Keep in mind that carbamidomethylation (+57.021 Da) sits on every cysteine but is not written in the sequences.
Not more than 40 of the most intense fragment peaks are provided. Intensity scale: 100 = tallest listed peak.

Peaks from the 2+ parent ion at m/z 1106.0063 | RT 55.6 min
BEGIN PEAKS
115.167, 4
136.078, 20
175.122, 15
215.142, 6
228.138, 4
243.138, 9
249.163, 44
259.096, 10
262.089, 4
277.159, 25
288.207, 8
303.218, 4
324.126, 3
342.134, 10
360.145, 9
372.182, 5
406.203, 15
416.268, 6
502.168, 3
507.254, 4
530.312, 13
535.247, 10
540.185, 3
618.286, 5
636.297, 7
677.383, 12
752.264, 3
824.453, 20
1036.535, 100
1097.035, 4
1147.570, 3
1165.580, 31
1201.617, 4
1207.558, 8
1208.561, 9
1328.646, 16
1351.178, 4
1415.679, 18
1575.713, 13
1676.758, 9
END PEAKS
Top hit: YIEETCSYEPDFFNQIR
P(correct): 0.99
Alternatives: none
Modifications: only the fixed ones; Precursor error: +16.0 ppm; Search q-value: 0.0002; Order not shown by the fragments: Y1-I2, P10-D11
Fragment matches:
BEGIN PEAKS
115.167, 4 (unknown)
136.078, 20 (imm(Y))
175.122, 15 (y1)
215.142, 6 (internal-IE-28)
228.138, 4 (unknown)
243.138, 9 (internal-IE)
249.163, 44 (a2)
259.096, 10 (internal-EE)
262.089, 4 (internal-TC)
277.159, 25 (b2)
288.207, 8 (y2)
303.218, 4 (unknown)
324.126, 3 (internal-EPD-18)
342.134, 10 (internal-EPD)
360.145, 9 (internal-EET)
372.182, 5 (internal-IEE)
406.203, 15 (b3)
416.268, 6 (y3)
502.168, 3 (unknown)
507.254, 4 (a4)
530.312, 13 (y4)
535.247, 10 (b4)
540.185, 3 (internal-CSYE)
618.286, 5 (b5-18)
636.297, 7 (b5)
677.383, 12 (y5)
752.264, 3 (unknown)
824.453, 20 (y6)
1036.535, 100 (y8)
1097.035, 4 (unknown)
1147.570, 3 (y9-18)
1165.580, 31 (y9)
1201.617, 4 (unknown)
1207.558, 8 (unknown)
1208.561, 9 (unknown)
1328.646, 16 (y10)
1351.178, 4 (unknown)
1415.679, 18 (y11)
1575.713, 13 (y12)
1676.758, 9 (y13)
END PEAKS

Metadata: The sample: material: bacterial cells; medium: meat simulation medium; time: exponential growth phase. Protease used: trypsin. The instrument in this experiment was Q Exactive HF-X; ions were fragmented by HCD.